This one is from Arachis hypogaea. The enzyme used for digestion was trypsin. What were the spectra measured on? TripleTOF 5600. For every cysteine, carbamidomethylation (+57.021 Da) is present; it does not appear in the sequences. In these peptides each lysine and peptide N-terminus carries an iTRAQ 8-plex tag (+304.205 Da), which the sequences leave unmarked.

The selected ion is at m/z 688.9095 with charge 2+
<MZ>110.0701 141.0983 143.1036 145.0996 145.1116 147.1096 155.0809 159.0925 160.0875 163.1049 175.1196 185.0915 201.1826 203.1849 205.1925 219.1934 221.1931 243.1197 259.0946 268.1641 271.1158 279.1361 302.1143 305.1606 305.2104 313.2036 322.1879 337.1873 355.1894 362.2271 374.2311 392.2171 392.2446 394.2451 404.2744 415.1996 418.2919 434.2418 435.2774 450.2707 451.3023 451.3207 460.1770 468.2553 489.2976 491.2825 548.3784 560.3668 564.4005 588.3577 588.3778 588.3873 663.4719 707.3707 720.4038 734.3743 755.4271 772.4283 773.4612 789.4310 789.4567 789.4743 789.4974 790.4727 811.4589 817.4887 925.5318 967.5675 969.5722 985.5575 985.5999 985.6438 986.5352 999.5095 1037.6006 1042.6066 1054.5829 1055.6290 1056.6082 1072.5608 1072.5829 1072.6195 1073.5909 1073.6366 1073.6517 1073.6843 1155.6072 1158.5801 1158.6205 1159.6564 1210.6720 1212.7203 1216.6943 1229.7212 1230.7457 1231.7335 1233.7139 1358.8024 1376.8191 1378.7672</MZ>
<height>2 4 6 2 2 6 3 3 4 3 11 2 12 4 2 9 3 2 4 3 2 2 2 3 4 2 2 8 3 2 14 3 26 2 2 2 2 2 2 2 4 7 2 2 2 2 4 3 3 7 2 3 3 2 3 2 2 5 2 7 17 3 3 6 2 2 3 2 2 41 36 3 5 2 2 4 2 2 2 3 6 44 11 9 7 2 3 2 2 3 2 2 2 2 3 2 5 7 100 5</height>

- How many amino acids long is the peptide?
  Number of residues: 10.

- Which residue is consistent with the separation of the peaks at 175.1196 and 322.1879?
  The spacing of 147.0683 matches phenylalanine (F), whose residue mass is 147.0684.

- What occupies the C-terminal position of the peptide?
  Arginine [R].

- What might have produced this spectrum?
  SPVPGLSIFR
Probability correct: 0.99

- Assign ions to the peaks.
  {"175.1196": "y1", "305.1606": "y2-NH3", "305.2104": "intact tag", "322.1879": "y2", "392.2446": "b1", "435.2774": "y3", "489.2976": "b2", "560.3668": "a3", "588.3577": "b3", "772.4283": "y7-NH3", "789.4567": "y7", "967.5675": "y9-H2O", "985.5999": "y9", "1055.6290": "b8", "1376.8191": "precursor"}

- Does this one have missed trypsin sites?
  There are none.

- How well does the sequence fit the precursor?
  Theoretical m/z 688.9138; mass error -6.2 ppm.